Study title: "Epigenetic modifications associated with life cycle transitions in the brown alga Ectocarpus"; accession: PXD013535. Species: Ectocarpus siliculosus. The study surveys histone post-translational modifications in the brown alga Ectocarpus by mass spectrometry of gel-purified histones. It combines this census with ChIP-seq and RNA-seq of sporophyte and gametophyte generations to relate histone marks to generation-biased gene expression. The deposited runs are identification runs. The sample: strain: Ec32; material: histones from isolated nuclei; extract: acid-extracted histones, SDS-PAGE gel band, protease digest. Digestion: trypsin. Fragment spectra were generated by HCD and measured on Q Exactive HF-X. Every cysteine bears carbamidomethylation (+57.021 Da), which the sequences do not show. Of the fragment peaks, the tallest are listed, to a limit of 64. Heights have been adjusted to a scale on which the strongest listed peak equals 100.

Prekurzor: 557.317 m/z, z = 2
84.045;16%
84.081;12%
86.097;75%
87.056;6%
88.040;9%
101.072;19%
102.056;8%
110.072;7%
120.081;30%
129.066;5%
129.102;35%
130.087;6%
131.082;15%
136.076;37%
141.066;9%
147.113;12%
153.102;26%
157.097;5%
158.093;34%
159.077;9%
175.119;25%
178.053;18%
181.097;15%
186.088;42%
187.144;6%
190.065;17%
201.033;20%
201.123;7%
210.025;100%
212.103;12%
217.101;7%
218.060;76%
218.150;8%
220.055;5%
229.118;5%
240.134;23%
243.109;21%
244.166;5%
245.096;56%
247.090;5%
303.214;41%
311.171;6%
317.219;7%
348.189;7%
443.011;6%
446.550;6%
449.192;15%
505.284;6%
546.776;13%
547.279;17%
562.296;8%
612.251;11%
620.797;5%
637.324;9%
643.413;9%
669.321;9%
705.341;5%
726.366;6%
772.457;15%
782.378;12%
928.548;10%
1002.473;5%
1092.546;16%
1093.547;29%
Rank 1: NAGVEGGIVVAK [0.99]
Monoisotopic mass: 1112.6190 Da; Intensity explained: 29%; Backbone bonds with an ion: 7 of 11; Species: Ectocarpus siliculosus; Order not shown by the fragments: N1-A2, G6-V9
Fragment annotation:
84.045;16% immonium E-H2O
84.081;12% immonium K-NH3
86.097;75% immonium L/I
87.056;6% a1
88.040;9% ?
101.072;19% ?
102.056;8% immonium E
110.072;7% ?
120.081;30% ?
129.066;5% ?
129.102;35% y1-H2O
130.087;6% y1-NH3
131.082;15% ?
136.076;37% ?
141.066;9% ?
147.113;12% y1
153.102;26% ?
157.097;5% ?
158.093;34% a2
159.077;9% ?
175.119;25% ?
178.053;18% ?
181.097;15% ?
186.088;42% b2
187.144;6% ?
190.065;17% ?
201.033;20% ?
201.123;7% y2-NH3
210.025;100% ?
212.103;12% ?
217.101;7% ?
218.060;76% ?
218.150;8% y2
220.055;5% ?
229.118;5% ?
240.134;23% ?
243.109;21% b3
244.166;5% ?
245.096;56% ?
247.090;5% ?
303.214;41% ?
311.171;6% ?
317.219;7% y3
348.189;7% ?
443.011;6% ?
446.550;6% ?
449.192;15% ?
505.284;6% ?
546.776;13% ?
547.279;17% ?
562.296;8% ?
612.251;11% ?
620.797;5% ?
637.324;9% ?
643.413;9% y7
669.321;9% ?
705.341;5% ?
726.366;6% ?
772.457;15% y8
782.378;12% ?
928.548;10% y10
1002.473;5% ?
1092.546;16% ?
1093.547;29% ?